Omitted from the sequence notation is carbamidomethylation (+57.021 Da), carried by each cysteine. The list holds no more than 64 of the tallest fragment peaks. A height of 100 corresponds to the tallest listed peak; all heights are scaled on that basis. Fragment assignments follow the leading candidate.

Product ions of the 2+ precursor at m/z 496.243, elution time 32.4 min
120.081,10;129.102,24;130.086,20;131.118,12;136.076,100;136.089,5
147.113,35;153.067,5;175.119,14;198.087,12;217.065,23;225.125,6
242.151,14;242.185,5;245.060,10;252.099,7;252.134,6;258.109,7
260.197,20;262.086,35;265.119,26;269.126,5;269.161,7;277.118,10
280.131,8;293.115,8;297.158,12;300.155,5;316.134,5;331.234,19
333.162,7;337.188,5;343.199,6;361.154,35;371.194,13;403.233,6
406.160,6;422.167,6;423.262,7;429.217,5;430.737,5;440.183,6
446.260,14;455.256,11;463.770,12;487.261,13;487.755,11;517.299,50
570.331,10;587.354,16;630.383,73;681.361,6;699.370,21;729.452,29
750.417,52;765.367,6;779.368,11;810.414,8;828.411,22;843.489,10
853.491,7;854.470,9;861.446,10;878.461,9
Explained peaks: y1 +K (147.11) | y2 +L (260.20) | y3 +Y (423.26) | y4 +F (570.33) | y5 +E (699.37) | y6 +E (828.41) | b2 +YE (293.12) | y1-H2O (129.10) | y1-NH3 (130.09) | y2-H2O (242.19) | y5-H2O (681.36) | y6-H2O (810.41) | a2 (265.12) | int(EEF) (406.16) | int(EFY) (440.18) | immonium F (120.08) | immonium Y (136.08)
Call: YEEFYLK
Estimated probability: 0.99
PTMs: none
Chemical formula: C49H66N8O14
Calculated mass: 990.4698 Da
Share of listed intensity explained: 34%
Measured neutral mass: 990.471 Da

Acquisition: Protease: trypsin. MS/MS on LTQ Orbitrap Elite, fragmentation by HCD.